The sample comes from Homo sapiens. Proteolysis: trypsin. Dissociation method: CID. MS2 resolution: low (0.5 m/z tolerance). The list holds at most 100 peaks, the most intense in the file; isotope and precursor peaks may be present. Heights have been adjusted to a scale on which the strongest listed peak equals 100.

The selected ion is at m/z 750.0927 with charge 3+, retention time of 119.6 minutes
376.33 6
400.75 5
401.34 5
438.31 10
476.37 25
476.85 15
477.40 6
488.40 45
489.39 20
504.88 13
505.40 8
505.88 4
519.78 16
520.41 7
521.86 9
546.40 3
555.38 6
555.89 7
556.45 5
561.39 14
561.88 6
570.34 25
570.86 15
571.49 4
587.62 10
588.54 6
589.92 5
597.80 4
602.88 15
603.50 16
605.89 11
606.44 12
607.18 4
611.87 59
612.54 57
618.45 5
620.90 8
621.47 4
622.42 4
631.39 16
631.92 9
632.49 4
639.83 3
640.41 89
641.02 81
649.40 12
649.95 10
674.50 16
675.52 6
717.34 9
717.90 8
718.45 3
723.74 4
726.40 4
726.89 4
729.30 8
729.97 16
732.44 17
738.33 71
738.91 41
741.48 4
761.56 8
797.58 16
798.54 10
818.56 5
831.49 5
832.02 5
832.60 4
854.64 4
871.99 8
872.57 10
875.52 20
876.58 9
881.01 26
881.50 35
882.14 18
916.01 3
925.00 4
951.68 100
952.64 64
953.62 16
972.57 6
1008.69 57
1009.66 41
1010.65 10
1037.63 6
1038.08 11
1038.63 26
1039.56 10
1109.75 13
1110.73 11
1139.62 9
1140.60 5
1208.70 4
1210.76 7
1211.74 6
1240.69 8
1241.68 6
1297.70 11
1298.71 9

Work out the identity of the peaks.
y3+ +LLR: 401.34
y4+ +S: 488.40
y7+ +PLV: 797.58
y8+ +G: 854.64
y9+ +P: 951.68
y9++: 476.37
y10+ +G: 1008.69
y10++: 504.88
y11+ +T: 1109.75
y11++: 555.38
y12+ +T: 1210.76
y12++: 605.89
b1+ +[TMTpro]-A: 376.33
b3+ +LG: 546.40
b4+ +G: 603.50
b5+ +A: 674.50
b6+ +S: 761.56
b7+ +G: 818.56
b8+ +G: 875.52
b9+ +Y: 1038.63
b10+ +T: 1139.62
b11+ +T: 1240.69
b11++: 620.90
b12+ +G: 1297.70
b12++: 649.40
b14++ +PG: 726.40
b16++ +PL: 831.49
b20++: 1037.63
b10-H2O++: 561.39
b11-H2O++: 611.87
b12-H2O++: 640.41
b10++ or y5-NH3+: 570.34
b5+ iso1: 675.52
y7+ iso1: 798.54
b8+ iso1: 876.58
y9+ iso1: 952.64
y10+ iso1: 1009.66
b9+ iso1: 1039.56
y11+ iso1: 1110.73
b10+ iso1: 1140.60
y12+ iso1: 1211.74
b11+ iso1: 1241.68
b12+ iso1: 1298.71

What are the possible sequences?
- [TMTpro]-ALGGASGGYTTGPGPLVSLLR (high, 99%)

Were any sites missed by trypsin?
Zero missed sites.